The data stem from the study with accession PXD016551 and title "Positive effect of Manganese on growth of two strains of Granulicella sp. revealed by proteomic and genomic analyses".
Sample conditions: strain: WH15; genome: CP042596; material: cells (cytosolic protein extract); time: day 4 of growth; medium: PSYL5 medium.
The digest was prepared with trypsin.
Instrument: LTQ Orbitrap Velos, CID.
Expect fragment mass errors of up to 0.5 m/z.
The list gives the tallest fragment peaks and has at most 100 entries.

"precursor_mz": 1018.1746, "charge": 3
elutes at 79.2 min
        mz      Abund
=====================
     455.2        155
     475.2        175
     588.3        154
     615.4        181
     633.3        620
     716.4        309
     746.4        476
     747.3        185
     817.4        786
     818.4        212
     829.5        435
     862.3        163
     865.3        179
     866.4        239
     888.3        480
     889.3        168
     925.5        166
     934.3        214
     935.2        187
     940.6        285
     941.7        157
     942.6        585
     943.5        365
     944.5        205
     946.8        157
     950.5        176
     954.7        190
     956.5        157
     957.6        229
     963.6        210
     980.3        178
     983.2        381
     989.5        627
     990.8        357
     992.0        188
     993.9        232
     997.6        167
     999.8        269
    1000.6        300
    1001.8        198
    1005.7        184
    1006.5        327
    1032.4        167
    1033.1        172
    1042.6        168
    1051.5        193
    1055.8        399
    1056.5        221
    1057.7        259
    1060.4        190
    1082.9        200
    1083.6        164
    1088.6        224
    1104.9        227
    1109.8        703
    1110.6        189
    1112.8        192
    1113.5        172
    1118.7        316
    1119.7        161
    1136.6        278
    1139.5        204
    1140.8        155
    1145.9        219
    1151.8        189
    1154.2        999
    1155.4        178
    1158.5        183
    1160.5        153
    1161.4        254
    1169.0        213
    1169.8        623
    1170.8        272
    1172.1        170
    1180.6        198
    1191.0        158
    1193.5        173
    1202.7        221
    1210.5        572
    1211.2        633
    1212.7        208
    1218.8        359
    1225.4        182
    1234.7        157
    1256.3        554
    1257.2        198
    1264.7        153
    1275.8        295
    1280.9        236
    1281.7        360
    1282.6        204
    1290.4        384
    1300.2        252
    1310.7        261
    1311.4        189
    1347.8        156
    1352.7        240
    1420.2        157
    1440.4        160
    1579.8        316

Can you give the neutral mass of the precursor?
3051.502 Da, from (m/z − 1.00728) × 3.

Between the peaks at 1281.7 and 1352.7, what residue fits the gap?
A difference of 71.0 is observed; it matches alanine (A), residue mass 71.0.

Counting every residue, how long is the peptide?
28 residues in total.

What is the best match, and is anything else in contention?
NVQLSPELEEAAAQVQQEVTAAIEAEER
Reliability: 99%

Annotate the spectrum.
y5 = 633.3, y6 = 746.4, y7 = 817.4, y8 = 888.3, y9 = 989.5, y10 = 1088.6, y18^2 = 957.6, y23^2 = 1256.3, y26^2 = 1420.2, b4 = 455.2, b10 = 1139.5, b12 = 1281.7, b13 = 1352.7, b15 = 1579.8, b18^2 = 983.2, b19^2 = 1032.4, b21^2 = 1118.7, b22^2 = 1154.2, b25^2 = 1310.7, b21-H2O^2 = 1109.8, b23^2 or b11 = 1210.5, y6+i = 747.3, y7+i = 818.4, y8+i = 889.3, b12+i = 1282.6

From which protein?
DNA-directed RNA polymerase subunit beta' (rpoC, A0A7W8E2M8, Granulicella aggregans), residues 1352 to 1379; the same sequence is also encoded elsewhere (other genes: 1).

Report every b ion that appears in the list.
b4, b10, b12, b13, b15, b18, b19, b21, b22 and b25.